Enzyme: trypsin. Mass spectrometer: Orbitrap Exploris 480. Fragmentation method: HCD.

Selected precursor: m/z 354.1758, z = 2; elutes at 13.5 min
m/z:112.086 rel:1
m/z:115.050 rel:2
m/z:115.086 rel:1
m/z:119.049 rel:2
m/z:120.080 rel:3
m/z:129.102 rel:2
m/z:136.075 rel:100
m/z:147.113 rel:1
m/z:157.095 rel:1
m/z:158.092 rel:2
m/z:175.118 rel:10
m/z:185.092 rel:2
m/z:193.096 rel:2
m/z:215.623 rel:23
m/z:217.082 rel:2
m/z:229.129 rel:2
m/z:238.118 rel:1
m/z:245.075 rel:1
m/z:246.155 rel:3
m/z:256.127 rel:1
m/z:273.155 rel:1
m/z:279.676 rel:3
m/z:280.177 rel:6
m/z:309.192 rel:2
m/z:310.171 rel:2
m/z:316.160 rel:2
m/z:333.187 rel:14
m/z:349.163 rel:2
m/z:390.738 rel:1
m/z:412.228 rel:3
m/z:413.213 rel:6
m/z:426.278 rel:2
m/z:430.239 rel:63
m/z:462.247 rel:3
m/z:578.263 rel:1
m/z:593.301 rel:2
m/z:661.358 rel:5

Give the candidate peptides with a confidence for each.
#1 GGYPSAR [near certain, 99%]

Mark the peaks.
175.118: y1+ | 246.155: y2+ | 333.187: y3+ | 430.239: y4+ | 215.623: y4++ | 593.301: y5+ | 115.050: b2+ | 158.092: y1-NH3+ | 229.129: y2-NH3+ | 316.160: y3-NH3+ | 412.228: y4-H2O+ | 413.213: y4-NH3+ | 157.095: int. PS-CO | 185.092: int. PS | 238.118: int. PSA-H2O | 256.127: int. PSA | 112.086: immonium R-NH3 | 136.075: immonium Y

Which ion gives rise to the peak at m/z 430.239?
The ion observed at m/z 430.239 is y4+. It represents the last 4 residues (PSAR), charge 1+.

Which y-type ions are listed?
y1, y2, y3, y4 and y5.

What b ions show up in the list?
b2.